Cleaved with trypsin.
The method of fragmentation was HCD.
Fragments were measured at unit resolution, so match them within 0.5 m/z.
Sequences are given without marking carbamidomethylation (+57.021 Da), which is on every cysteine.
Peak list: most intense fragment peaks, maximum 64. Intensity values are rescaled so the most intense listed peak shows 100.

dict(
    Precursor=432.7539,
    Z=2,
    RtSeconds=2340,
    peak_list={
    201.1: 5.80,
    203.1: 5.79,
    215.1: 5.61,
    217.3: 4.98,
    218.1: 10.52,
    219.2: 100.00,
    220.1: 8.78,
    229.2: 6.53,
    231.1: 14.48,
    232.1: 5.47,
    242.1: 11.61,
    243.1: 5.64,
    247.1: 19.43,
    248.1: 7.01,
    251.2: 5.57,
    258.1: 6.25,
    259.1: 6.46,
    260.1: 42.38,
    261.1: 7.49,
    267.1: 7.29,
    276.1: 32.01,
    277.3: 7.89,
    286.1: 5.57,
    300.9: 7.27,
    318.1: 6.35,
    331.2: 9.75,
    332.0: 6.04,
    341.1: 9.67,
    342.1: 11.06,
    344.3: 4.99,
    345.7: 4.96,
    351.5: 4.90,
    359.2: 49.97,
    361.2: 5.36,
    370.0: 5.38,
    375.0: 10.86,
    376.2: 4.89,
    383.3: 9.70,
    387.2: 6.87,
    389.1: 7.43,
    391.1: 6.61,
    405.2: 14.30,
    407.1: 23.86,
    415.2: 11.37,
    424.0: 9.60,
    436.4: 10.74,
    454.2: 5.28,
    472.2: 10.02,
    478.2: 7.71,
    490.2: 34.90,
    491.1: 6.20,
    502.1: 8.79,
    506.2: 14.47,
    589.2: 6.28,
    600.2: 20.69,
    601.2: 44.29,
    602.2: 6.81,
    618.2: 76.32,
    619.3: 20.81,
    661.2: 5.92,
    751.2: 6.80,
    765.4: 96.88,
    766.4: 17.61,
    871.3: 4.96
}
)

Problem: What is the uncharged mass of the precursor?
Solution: Result 863.493 Da; calc: (m/z − 1.00728) × 2.

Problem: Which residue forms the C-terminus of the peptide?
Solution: K = lysine.

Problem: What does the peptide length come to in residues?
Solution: The peptide has 7 residues.

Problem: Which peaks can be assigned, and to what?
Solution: 260.1 = y2+ +LK, 359.2 = y3+ +V, 490.2 = y4+ +M, 618.2 = y5+ +Q, 765.4 = y6+ +F, 383.3 = y6++, 247.1 = b2+ +VF, 375.0 = b3+ +Q, 506.2 = b4+ +M, 242.1 = y2-H2O+, 341.1 = y3-H2O+, 342.1 = y3-NH3+, 472.2 = y4-H2O+, 229.2 = b2-H2O+, 219.2 = a2+, 478.2 = a4+, 491.1 = y4+ M+1, 619.3 = y5+ M+1, 766.4 = y6+ M+1

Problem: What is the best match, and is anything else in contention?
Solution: {"VFQMVLK": "firm"}

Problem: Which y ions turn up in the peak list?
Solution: y2, y3, y4, y5 and y6.